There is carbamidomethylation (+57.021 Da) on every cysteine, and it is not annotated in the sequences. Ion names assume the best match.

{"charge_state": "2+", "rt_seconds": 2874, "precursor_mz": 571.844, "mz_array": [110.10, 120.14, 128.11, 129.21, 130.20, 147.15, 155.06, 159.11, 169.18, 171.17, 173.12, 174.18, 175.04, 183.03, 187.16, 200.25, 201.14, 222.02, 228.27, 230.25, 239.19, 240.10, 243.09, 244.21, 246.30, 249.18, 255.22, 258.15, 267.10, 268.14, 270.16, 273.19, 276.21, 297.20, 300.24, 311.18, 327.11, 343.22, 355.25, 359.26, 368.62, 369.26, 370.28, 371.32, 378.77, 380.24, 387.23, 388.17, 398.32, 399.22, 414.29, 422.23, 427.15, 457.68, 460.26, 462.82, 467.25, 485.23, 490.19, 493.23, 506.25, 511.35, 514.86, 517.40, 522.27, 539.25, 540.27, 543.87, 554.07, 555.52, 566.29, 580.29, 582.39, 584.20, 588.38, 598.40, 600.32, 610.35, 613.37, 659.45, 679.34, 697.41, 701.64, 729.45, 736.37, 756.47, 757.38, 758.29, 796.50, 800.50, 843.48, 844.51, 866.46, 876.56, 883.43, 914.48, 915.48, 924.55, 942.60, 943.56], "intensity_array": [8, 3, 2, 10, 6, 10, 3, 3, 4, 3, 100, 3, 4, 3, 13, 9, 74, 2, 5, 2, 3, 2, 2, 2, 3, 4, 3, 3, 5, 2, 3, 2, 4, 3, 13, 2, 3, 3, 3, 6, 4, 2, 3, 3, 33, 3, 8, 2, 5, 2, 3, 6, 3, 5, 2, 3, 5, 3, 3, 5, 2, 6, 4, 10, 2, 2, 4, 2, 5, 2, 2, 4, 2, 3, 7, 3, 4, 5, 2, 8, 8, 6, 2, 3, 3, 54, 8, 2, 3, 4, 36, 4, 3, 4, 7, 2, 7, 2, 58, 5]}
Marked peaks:
| m/z | ion |
|---|---|
| 147.15 | y1 +K |
| 460.26 | y4 +TIV |
| 517.40 | y5 +G |
| 588.38 | y6 +A |
| 659.45 | y7 +A |
| 756.47 | y8 +P |
| 378.77 | y8++ |
| 843.48 | y9 +S |
| 942.60 | y10 +V |
| 201.14 | b2 +TV |
| 300.24 | b3 +V |
| 387.23 | b4 +S |
| 129.21 | y1-H2O |
| 924.55 | y10-H2O |
| 183.03 | b2-H2O |
| 369.26 | b4-H2O |
| 173.12 | a2 |
| 388.17 | b4 isotope |
| 757.38 | y8 isotope |
| 844.51 | y9 isotope |
| 943.56 | y10 isotope |
Candidate: TVVSPAAGTIVK, almost certain, 99%
Modifications: none; Matched intensity: 61%; Measured neutral mass: 1141.673 Da; Order not fixed by the main ion series: T1-V2, T9-V11

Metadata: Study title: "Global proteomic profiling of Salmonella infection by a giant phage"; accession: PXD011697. Sample from Salmonella phage SPN3US. Recorded for this sample: material: cells; medium: M9CA medium with glucose. Peptides were generated by digestion with trypsin. Acquisition was done on Orbitrap Fusion Lumos. Fragment m/z values are accurate only to about 0.5.